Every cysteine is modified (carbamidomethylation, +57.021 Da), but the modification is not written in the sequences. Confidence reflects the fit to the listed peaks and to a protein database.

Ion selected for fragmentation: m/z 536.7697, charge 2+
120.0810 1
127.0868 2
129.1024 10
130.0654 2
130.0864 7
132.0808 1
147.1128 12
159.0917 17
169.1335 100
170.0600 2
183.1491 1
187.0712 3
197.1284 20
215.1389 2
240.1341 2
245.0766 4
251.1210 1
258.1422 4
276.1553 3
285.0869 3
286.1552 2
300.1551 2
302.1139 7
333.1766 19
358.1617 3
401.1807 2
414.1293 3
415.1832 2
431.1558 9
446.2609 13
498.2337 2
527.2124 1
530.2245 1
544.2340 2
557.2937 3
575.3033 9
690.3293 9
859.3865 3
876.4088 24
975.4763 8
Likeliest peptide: PVWDELGEK (0.99)
Mods: none | Chemical formula: C49H73N11O16 | Protein match: Protein disulfide-isomerase (LOC118272081, A0A9R0D8G2)
Marked peaks: [(147.1128, "y1 +K"), (276.1553, "y2 +E"), (333.1766, "y3 +G"), (446.2609, "y4 +L"), (575.3033, "y5 +E"), (690.3293, "y6 +D"), (876.4088, "y7 +W"), (975.4763, "y8 +V"), (197.1284, "b2 +PV"), (498.2337, "b4 +WD"), (129.1024, "y1-H2O"), (130.0864, "y1-NH3"), (258.1422, "y2-H2O"), (557.2937, "y5-H2O"), (859.3865, "y7-NH3"), (169.1335, "a2"), (187.0712, "internal-GE"), (245.0766, "internal-DE"), (286.1552, "internal-VW"), (300.1551, "internal-ELG"), (302.1139, "internal-WD"), (358.1617, "internal-DEL"), (401.1807, "internal-VWD"), (415.1832, "internal-DELG"), (431.1558, "internal-WDE"), (530.2245, "internal-VWDE"), (159.0917, "immonium W")]

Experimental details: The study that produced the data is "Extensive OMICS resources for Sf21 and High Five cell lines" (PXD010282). Species in the dataset: Spodoptera frugiperda and Trichoplusia ni. Sample conditions: strain: Sf21; material: cells; extract: tryptic peptides, high pH reversed-phase prefractionated; method: MaxQuant Andromeda peak list, HCD FTMS. Digestion protease: trypsin. The software merged each recognised isotope cluster into one peak at charge 1.